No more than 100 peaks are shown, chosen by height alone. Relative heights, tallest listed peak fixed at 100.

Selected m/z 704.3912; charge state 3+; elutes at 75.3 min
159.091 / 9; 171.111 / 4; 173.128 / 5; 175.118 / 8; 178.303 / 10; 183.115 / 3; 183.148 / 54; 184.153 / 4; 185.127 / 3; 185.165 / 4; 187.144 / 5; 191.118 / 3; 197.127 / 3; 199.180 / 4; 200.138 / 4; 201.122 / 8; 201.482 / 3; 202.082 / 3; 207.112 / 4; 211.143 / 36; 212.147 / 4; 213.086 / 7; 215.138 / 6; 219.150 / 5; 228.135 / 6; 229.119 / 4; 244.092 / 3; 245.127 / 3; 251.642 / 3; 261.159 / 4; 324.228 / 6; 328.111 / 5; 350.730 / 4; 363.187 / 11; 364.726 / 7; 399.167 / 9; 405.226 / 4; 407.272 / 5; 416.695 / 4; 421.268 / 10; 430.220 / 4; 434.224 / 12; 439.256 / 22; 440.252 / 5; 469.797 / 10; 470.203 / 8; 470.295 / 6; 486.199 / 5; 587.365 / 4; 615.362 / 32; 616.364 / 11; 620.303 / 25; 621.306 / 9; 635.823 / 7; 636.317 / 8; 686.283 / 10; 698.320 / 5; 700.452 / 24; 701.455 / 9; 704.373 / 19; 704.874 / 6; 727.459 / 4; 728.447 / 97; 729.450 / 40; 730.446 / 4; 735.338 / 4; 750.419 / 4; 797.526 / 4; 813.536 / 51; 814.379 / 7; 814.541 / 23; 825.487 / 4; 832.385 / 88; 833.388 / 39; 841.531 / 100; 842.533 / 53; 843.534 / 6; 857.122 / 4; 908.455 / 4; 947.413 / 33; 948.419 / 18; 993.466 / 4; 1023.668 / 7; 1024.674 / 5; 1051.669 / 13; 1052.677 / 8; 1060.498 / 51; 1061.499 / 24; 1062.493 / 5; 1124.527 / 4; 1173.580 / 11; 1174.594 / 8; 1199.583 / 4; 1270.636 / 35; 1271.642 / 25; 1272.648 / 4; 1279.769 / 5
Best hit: no reliable match
Neutral mass: 2110.152 Da

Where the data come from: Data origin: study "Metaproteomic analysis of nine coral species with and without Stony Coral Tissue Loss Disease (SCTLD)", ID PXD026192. Recorded for this sample: organism: Pseudodiploria strigosa; material: coral nubbin (tissue with skeleton). The proteins were cleaved with trypsin. Mass spectrometer used: Orbitrap Fusion Lumos.